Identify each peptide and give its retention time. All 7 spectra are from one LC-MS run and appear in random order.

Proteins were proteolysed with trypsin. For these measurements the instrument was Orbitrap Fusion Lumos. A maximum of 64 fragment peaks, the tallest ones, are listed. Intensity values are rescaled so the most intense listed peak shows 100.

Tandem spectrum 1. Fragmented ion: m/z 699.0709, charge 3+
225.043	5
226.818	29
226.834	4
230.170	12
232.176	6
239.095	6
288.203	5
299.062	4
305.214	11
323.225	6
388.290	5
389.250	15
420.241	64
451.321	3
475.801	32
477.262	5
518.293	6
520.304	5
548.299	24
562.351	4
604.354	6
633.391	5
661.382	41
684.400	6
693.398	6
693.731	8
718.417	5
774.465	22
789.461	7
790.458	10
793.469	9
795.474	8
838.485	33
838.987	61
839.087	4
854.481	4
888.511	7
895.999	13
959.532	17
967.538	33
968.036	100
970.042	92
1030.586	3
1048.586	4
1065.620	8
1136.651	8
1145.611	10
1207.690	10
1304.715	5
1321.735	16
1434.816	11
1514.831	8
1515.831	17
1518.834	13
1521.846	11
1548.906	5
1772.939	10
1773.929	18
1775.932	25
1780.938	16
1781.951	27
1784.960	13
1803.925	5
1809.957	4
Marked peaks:
* 288.203 = y2 +LR
* 389.250 = y3 +T
* 518.293 = y4 +E
* 475.801 = y5(2+) +K[TMTpro]
* 1065.620 = y6 +D
* 1136.651 = y7 +A
* 1207.690 = y8 +A
* 604.354 = y8(2+)
* 1321.735 = y9 +N
* 1434.816 = y10 +L
* 838.485 = y13(2+) +GAL
* 420.241 = b1 +[TMTpro]-N[Deamidated]
* 477.262 = b2 +G
* 548.299 = b3 +A
* 661.382 = b4 +L
* 774.465 = b5 +L
* 888.511 = b6 +N
* 1030.586 = b8 +AA
* 1145.611 = b9 +D
* 789.461 = b10(2+) +K[TMTpro]
* 1048.586 = y6-NH3
* 1304.715 = y9-NH3
* 895.999 = b12-NH3(2+)
* 520.304 = a3
* 633.391 = a4
* 693.398 = precursor-NH3(3+)
* 305.214 = intact tag
* 693.731 = precursor-NH3(3+) 13C
* 838.987 = y13(2+) 13C
Peptide: [TMTpro]-N[Deamidated]GALLNAADK[TMTpro]ETLR [very high, 99%]
Retention time: 61.8 min

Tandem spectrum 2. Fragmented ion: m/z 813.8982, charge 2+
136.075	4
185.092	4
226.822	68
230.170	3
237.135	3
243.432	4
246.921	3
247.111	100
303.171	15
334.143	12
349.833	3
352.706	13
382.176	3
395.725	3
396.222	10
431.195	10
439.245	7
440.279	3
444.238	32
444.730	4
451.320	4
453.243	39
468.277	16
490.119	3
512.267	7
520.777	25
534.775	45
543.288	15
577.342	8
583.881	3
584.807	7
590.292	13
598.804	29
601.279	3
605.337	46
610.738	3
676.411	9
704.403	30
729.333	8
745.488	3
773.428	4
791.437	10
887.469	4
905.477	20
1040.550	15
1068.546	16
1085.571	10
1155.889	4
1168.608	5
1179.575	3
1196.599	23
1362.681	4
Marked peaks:
* 247.111 = y2 +PM
* 334.143 = y3 +S
* 431.195 = y4 +P
* 468.277 = b1 +[TMTpro]-Y
* 605.337 = b2 +H
* 704.403 = b3 +V
* 791.437 = b4 +S
* 905.477 = b5 +N
* 453.243 = b5(2+)
* 1068.546 = b6 +Y
* 534.775 = b6(2+)
* 1196.599 = b7 +Q
* 598.804 = b7(2+)
* 773.428 = b4-H2O
* 887.469 = b5-H2O
* 444.238 = b5-H2O(2+)
* 444.730 = b5-NH3(2+)
* 1179.575 = b7-NH3
* 590.292 = b7-NH3(2+)
* 1362.681 = b9-H2O
* 440.279 = a1
* 577.342 = a2
* 676.411 = a3
* 1040.550 = a6
* 1168.608 = a7
* 185.092 = internal PS
* 237.135 = internal HV
* 136.075 = imm(Y)
Peptide: [TMTpro]-YHVSNYQPSPM [very high, 99%]
Retention time: 52.7 min

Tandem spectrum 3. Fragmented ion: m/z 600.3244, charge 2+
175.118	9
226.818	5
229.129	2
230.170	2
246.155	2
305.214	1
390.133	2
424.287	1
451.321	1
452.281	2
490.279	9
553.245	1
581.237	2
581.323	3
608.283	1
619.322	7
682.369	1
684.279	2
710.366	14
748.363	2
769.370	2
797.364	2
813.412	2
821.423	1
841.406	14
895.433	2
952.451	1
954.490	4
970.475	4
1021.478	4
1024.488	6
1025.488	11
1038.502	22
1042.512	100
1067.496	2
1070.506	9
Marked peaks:
* 175.118 = y1 +R
* 246.155 = y2 +A
* 490.279 = y4 +MI
* 619.322 = y5 +E
* 748.363 = y6 +E
* 452.281 = b1 +[TMTpro]-F
* 581.323 = b2 +E
* 710.366 = b3 +E
* 841.406 = b4 +M
* 954.490 = b5 +I
* 229.129 = y2-NH3
* 424.287 = a1
* 682.369 = a3
* 813.412 = a4
* 390.133 = internal EEM
* 305.214 = intact tag
Peptide: [TMTpro]-FEEMIAR [very high, 99%]
Retention time: 65.3 min

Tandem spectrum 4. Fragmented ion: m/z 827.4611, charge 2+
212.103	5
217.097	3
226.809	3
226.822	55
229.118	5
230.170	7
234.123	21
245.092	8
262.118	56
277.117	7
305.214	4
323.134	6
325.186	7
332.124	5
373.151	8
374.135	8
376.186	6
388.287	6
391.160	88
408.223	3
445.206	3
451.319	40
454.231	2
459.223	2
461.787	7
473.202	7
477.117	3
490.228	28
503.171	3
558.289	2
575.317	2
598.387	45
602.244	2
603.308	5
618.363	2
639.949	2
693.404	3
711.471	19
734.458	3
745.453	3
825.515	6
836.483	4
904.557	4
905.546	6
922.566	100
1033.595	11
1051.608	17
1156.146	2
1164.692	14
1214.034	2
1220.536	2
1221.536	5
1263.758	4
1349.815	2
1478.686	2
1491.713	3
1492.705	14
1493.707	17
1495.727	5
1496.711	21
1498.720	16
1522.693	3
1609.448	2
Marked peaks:
* 451.319 = y1 +K[TMTpro]
* 598.387 = y2 +F
* 711.471 = y3 +L
* 825.515 = y4 +N
* 922.566 = y5 +P
* 461.787 = y5(2+)
* 1051.608 = y6 +E
* 1164.692 = y7 +I
* 1263.758 = y8 +V
* 262.118 = b2 +NF
* 391.160 = b3 +E
* 490.228 = b4 +V
* 603.308 = b5 +I
* 905.546 = y5-NH3
* 1033.595 = y6-H2O
* 245.092 = b2-NH3
* 373.151 = b3-H2O
* 374.135 = b3-NH3
* 473.202 = b4-NH3
* 234.123 = a2
* 575.317 = a5
* 212.103 = internal PN
* 229.118 = internal EV
* 277.117 = internal FE
* 325.186 = internal PNL
* 376.186 = internal FEV
* 454.231 = internal IEPN
* 305.214 = intact tag
Peptide: NFEVIEPNLFK[TMTpro] [very high, 99%]
Retention time: 83.0 min

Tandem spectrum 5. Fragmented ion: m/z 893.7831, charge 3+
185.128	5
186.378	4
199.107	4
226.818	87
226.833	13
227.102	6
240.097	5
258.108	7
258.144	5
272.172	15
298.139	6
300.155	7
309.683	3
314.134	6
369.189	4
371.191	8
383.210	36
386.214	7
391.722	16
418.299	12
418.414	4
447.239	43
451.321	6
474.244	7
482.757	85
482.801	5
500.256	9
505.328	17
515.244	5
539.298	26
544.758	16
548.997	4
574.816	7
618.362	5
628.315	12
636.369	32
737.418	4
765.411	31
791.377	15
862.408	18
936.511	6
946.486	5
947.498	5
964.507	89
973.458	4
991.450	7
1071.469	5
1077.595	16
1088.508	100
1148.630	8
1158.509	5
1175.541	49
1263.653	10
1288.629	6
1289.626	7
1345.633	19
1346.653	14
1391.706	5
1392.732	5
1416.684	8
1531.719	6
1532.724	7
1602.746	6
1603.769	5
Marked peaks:
* 272.172 = y2 +PR
* 386.214 = y3 +N
* 500.256 = y4 +N
* 628.315 = y5 +Q
* 791.377 = y6 +Y
* 862.408 = y7 +A
* 991.450 = y8 +E
* 1088.508 = y9 +P
* 544.758 = y9(2+)
* 1175.541 = y10 +S
* 1288.629 = y11 +L
* 1416.684 = y13 +AG
* 1531.719 = y14 +D
* 1602.746 = y15 +A
* 418.299 = b1 +[TMTpro]-L
* 505.328 = b2 +S
* 636.369 = b3 +M
* 765.411 = b4 +E
* 964.507 = b6 +QA
* 1077.595 = b7 +I
* 1148.630 = b8 +A
* 1263.653 = b9 +D
* 1391.706 = b11 +AG
* 369.189 = y3-NH3
* 1158.509 = y10-NH3
* 618.362 = b3-H2O
* 737.418 = a4
* 936.511 = a6
* 185.128 = internal AI
* 199.107 = internal PE-CO
* 227.102 = internal PE
* 240.097 = internal EQ-H2O
* 258.108 = internal EQ
* 258.144 = internal GLS
* 298.139 = internal PEA
* 300.155 = internal IAD
* 314.134 = internal SPE
* 371.191 = internal AIAD
* 1289.626 = y11 13C
* 1532.724 = y14 13C
Peptide: [TMTpro]-LSMEQAIADAGLSPEAYQNNPR [very high, 99%]
Retention time: 82.3 min

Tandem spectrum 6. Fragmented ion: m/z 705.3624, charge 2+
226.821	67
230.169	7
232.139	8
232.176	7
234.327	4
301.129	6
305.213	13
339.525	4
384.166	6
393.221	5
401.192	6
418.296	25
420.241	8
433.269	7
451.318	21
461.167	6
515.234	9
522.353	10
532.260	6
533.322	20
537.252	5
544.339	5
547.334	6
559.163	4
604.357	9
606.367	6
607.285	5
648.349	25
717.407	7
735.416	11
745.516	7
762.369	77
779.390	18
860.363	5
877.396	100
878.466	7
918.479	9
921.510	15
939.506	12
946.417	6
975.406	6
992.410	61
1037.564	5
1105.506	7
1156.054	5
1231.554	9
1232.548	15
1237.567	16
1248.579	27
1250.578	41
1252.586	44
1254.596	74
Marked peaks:
* 232.139 = y2 +GR
* 532.260 = y4 +NW
* 762.369 = y6 +MV
* 877.396 = y7 +D
* 418.296 = b1 +[TMTpro]-L
* 533.322 = b2 +N[Deamidated]
* 648.349 = b3 +D
* 779.390 = b4 +M
* 401.192 = y3-NH3
* 515.234 = y4-NH3
* 860.363 = y7-NH3
* 301.129 = internal NW
* 461.167 = internal N[Deamidated]DMV
* 305.213 = intact tag
Peptide: [TMTpro]-LN[Deamidated]DMVNWGR [very high, 99%]
Retention time: 69.3 min

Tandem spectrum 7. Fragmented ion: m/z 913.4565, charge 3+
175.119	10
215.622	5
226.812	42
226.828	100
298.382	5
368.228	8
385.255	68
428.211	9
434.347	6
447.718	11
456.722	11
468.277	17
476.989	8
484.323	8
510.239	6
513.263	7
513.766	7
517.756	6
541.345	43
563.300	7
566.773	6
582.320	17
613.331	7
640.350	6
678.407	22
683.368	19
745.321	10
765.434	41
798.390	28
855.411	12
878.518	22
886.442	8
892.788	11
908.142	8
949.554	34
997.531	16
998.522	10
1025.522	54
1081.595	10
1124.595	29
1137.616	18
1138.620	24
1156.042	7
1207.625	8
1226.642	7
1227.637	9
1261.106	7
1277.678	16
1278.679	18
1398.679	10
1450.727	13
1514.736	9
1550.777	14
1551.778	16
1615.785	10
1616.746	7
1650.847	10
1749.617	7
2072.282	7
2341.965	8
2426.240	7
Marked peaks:
* 175.119 = y1 +R
* 385.255 = y3 +PL
* 484.323 = y4 +V
* 541.345 = y5 +G
* 678.407 = y6 +H
* 765.434 = y7 +S
* 878.518 = y8 +L
* 949.554 = y9 +A
* 1137.616 = y11 +GM
* 468.277 = b1 +[TMTpro]-Y
* 582.320 = b2 +N
* 683.368 = b3 +T
* 798.390 = b4 +N[Deamidated]
* 855.411 = b5 +G
* 1025.522 = b7 +GI
* 1124.595 = b8 +V
* 368.228 = y3-NH3
* 1277.678 = y13-CH4SO
* 1550.777 = y16-CH4SO
* 1207.625 = b9-H2O
* 997.531 = a7
* 1138.620 = y11 13C
* 1278.679 = y13-CH4SO 13C
* 1551.778 = y16-CH4SO 13C
Peptide: [TMTpro]-YNTN[Deamidated]GGIVTGDGM[Oxidation]GMALSHGVPLR [very high, 98%]
Retention time: 65.6 min